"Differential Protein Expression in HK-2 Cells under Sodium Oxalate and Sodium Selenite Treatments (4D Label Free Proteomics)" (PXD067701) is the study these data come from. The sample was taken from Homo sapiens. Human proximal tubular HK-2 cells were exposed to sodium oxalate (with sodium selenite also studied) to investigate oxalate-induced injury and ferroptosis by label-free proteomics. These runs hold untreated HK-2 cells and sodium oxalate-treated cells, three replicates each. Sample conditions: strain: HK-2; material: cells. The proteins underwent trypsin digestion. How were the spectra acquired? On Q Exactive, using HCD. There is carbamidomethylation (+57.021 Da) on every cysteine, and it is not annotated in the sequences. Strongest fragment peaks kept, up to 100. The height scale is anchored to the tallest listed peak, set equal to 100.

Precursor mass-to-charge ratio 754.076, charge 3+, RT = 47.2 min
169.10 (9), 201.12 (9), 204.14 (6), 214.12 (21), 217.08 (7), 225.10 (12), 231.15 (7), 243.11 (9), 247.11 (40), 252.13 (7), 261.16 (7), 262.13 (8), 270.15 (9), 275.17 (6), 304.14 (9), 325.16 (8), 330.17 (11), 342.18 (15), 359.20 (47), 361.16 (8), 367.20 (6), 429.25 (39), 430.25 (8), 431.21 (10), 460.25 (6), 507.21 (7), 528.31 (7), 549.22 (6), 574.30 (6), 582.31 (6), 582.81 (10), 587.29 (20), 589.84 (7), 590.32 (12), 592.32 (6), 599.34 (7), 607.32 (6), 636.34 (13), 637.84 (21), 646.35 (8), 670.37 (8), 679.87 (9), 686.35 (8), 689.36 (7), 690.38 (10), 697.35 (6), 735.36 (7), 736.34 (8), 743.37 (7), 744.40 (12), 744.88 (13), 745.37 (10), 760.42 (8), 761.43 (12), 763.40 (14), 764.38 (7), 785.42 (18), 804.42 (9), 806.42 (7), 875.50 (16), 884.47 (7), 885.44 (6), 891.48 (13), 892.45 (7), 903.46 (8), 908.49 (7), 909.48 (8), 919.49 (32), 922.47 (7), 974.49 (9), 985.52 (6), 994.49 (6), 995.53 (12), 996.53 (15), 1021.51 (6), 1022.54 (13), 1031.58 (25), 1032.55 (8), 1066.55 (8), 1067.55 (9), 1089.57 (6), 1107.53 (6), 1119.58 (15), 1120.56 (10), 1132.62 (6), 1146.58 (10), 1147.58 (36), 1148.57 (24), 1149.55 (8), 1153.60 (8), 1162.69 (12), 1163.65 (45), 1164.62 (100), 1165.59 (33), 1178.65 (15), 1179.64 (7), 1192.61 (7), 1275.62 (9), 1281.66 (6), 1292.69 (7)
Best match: SVPPATPATPTSPATVDAAVPGAGK
Estimated probability: 0.90
PTMs: none | Elemental formula: C99H162N26O34 | Intensity explained: 15% | Bond coverage: 11 of 24 | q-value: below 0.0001 | Protein match: Phostensin (PPP1R18, Q6NYC8) | Species: Homo sapiens | Order not fixed by the main ion series: S1-P10, T11-S12, P13-A14, P21-G22, G24-K25
Assignments: {"y2 +GK": 204.14, "y3 +A": 275.17, "y5 +PG": 429.25, "y6 +V": 528.31, "y7 +A": 599.34, "y8 +A": 670.37, "y9 +D": 785.42, "y10 +V": 884.47, "y11 +T": 985.52, "y13 +PA": 1153.60, "b10": 919.49, "y7-17": 582.31, "b2-18": 169.10, "b9-18": 804.42, "b12-18": 1089.57, "a10": 891.48}